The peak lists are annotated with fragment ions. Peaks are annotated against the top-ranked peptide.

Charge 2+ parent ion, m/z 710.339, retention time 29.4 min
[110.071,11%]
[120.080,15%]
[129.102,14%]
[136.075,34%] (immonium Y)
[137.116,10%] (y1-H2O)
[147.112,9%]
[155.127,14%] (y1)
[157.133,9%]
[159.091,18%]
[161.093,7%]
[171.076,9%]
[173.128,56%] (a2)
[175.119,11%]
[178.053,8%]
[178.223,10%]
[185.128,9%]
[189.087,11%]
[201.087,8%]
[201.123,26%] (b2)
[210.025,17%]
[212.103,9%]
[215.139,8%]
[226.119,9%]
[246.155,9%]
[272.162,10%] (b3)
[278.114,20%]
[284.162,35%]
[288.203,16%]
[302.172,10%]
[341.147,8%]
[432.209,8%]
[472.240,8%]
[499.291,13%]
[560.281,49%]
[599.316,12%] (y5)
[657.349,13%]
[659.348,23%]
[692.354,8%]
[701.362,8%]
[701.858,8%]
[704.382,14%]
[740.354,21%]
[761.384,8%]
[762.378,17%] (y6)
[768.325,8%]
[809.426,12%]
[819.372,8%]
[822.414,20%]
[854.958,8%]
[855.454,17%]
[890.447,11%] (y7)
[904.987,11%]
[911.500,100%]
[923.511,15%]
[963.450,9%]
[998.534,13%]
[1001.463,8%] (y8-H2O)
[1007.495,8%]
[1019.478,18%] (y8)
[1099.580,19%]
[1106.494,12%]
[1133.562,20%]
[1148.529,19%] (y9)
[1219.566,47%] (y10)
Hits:
* SIAEEQYSDLEK(+8.01) 0.99
Formula: C54[13C]6H94N12[15N]2O25
Calculated monoisotopic mass: 1418.6657 Da
Share of listed intensity explained: 27%
Source protein: Rho-associated protein kinase 2 (ROCK2, O75116)
Observed mass: 1418.663 Da
Stretches of unproven order: S1-I2, S8-E11

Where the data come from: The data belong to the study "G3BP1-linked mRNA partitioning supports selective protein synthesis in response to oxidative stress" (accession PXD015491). Derived from Homo sapiens. Experimental condition: strain: PC-3; material: cells; extract: streptavidin pull-down of APEX-biotinylated proteins; silac mix: light empty-vector APEX control and heavy APEX-G3BP1. The proteins were cleaved with trypsin. The mass spectrometer used was Orbitrap Fusion Lumos, with HCD as the fragmentation method.